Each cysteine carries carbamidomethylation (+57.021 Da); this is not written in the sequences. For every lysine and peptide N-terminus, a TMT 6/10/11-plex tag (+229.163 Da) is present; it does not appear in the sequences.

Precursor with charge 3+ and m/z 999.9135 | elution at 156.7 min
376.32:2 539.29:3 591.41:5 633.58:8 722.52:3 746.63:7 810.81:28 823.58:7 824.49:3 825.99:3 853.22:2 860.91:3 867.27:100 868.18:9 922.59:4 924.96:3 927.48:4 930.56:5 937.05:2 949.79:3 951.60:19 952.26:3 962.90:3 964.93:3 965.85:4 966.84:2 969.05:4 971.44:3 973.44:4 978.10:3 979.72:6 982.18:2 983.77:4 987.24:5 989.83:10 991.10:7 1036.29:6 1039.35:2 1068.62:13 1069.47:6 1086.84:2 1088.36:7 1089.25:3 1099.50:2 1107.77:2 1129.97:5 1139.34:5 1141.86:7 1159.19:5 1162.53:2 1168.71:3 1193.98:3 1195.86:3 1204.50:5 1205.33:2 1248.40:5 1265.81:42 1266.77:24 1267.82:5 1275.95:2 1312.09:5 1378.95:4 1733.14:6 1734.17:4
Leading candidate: VKDVYVITDQIPVFVTMSQK
Chance of being right: 99%
Calculated monoisotopic mass: 2996.7229 Da
Precursor mass error: -1.4 ppm
Share of listed intensity explained: 57%
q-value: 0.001
Taxon: Mus musculus
Peak labels: y1 = 376.32; y3 = 591.41; y9^2 = 633.58; y4 = 722.52; b9^2 = 746.63; b10^2 = 810.81; y5 = 823.58; y5 13C = 824.49; b11^2 = 867.27; y6 = 922.59; b15^2 = 1088.36; y8 = 1168.71; b17^2 = 1204.50; y9 = 1265.81; y9 13C = 1266.77; b7 = 1275.95; y10 = 1378.95; b11 = 1733.14; b11 13C = 1734.17

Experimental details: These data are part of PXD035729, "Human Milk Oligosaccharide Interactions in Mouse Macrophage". Sample origin: Mus musculus. The sample: strain: RAW 264.7; material: macrophage cells; extract: streptavidin enrichment of probe-crosslinked proteins. The enzyme used for digestion was trypsin. The method of fragmentation was CID. MS2 resolution: low (0.5 m/z tolerance).